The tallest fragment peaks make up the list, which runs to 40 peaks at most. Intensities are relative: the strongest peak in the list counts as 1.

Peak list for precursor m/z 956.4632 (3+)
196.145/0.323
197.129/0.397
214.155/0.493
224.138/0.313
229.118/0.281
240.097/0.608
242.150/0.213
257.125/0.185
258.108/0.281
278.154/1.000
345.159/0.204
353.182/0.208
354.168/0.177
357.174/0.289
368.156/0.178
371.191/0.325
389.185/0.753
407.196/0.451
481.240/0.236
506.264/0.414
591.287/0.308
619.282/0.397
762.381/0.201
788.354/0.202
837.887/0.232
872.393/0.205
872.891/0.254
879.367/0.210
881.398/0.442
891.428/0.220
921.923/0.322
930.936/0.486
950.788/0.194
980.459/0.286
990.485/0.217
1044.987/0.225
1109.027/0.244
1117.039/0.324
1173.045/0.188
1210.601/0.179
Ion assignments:
278.154 y2 +MK
407.196 y3 +E
506.264 y4 +V
762.381 y6 +QQ
891.428 y7 +E
990.485 y8 +V
242.150 b2 +QL
371.191 b3 +E
389.185 y3-H2O
224.138 b2-H2O
353.182 b3-H2O
354.168 b3-NH3
481.240 b4-H2O
619.282 b5-NH3
879.367 b7-NH3
788.354 b13-NH3²⁺
837.887 b14-NH3²⁺
881.398 b15-NH3²⁺
930.936 b16-NH3²⁺
980.459 b17-NH3²⁺
1044.987 b18-NH3²⁺
1109.027 b19-NH3²⁺
1173.045 b20-NH3²⁺
214.155 a2
950.788 precursor-NH3³⁺
229.118 EV internal
240.097 EQ-H2O internal
257.125 QQ internal
258.108 EQ internal
357.174 QEV internal
Proposed peptides:
#1 QLEQHMEGERPQEVSVVEQQVEMK (high)
PTMs: none | Calculated monoisotopic mass: 2866.3589 Da | Mass error: +3.1 ppm | Share of listed intensity explained: 79% | Cleavages seen: 8 of 23 | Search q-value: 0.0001 | Precursor neutral mass: 2866.368 Da | Residues the ladder does not order: Q1-L2, Q4-V16, M23-K24

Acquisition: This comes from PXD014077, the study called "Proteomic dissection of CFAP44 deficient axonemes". Sample: Leishmania mexicana MHOM/GT/2001/U1103. Digestion protease: trypsin. Acquired on Q Exactive with HCD.